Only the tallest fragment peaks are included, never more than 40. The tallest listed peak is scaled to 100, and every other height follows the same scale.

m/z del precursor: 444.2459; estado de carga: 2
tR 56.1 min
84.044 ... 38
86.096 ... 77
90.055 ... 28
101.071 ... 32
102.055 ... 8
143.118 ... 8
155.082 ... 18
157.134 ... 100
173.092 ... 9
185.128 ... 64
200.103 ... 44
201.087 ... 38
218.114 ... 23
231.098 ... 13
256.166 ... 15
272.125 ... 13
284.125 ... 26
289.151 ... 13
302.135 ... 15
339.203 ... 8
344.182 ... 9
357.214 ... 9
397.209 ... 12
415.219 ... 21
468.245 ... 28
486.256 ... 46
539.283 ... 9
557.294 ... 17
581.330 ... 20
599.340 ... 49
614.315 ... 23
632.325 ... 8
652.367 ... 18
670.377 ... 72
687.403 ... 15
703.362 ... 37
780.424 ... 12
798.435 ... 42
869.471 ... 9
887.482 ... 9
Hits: {"AIATELAQA": "99%"}
PTMs: none
Formula: C38H66N10O14
Theoretical neutral mass: 886.4760 Da
Error: +1.4 ppm
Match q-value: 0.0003
Source protein: Dynein axonemal assembly factor 5 (DNAAF5, Q86Y56)
Neutral mass: 886.477 Da
Residues the ladder does not order: A1-I2
Fragment ions:
immonium E-H2O	84.04
immonium L/I	86.10
y1	90.06
immonium Q	101.07
immonium E	102.06
internal AT-H2O	155.08
a2	157.13
internal AT	173.09
b2	185.13
y2-H2O	200.10
y2-NH3	201.09
y2	218.11
internal TE	231.10
b3	256.17
y3-NH3	272.13
internal ATE-H2O	284.13
y3	289.15
internal ATE	302.14
b4-H2O	339.20
internal TEL	344.18
b4	357.21
internal IATE	415.22
b5-H2O	468.25
b5	486.26
b6-H2O	581.33
b6	599.34
y6-H2O	614.32
y6	632.33
b7-H2O	652.37
b7	670.38
y7	703.36
b8-H2O	780.42
b8	798.44
parent	887.48

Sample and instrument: This one is from Homo sapiens. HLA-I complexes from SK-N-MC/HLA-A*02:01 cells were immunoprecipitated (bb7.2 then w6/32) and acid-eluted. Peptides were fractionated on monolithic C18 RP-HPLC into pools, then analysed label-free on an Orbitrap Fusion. Conditions of this sample: run type: fraction series; strain: SK-N-MC expressing HLA-A*02:01; material: cells; health: Ewing sarcoma; treatment: untreated; extract: HLA class I peptides (bb7.2 immunoprecipitation); fraction: 5. No protease was used to prepare these peptides. The instrument was Orbitrap Fusion.